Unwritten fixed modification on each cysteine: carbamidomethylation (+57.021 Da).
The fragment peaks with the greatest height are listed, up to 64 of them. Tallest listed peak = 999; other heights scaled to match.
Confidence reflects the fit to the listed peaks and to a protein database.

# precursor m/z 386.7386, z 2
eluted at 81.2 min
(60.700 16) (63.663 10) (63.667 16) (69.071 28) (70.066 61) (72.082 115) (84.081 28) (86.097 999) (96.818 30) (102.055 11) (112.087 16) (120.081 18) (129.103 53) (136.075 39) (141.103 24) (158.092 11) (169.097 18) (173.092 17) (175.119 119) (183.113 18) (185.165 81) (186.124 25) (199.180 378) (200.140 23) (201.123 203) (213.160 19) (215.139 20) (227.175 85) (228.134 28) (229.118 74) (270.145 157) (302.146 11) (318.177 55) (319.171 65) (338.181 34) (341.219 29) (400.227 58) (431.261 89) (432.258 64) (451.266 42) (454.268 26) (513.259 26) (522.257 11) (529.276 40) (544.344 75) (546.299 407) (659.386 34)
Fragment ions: 86.097 immonium L/I, 112.087 immonium R-NH3, 158.092 y1-NH3, 175.119 y1, 183.113 internal-LS-H2O, 199.180 a2, 200.140 internal-IN-CO, 201.123 internal-LS, 227.175 b2, 228.134 internal-IN, 302.146 y3-NH3, 319.171 y3, 341.219 b3, 432.258 y4, 529.276 y5-NH3, 546.299 y5, 659.386 y6
Best candidate: LINLSGR (confidence 0.99)
Calculated mass: 771.4603 Da | Precursor error: +3.1 ppm | Share of listed intensity explained: 66% | Stretches of unproven order: S5-G6

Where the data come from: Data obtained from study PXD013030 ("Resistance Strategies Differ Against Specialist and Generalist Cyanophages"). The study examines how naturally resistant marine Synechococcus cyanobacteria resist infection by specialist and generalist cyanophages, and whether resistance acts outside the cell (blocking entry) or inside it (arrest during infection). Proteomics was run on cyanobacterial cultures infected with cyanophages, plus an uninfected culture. The sample: organism: Synechococcus; treatment: uninfected. The proteins had been digested by trypsin. Setup: Q Exactive, HCD.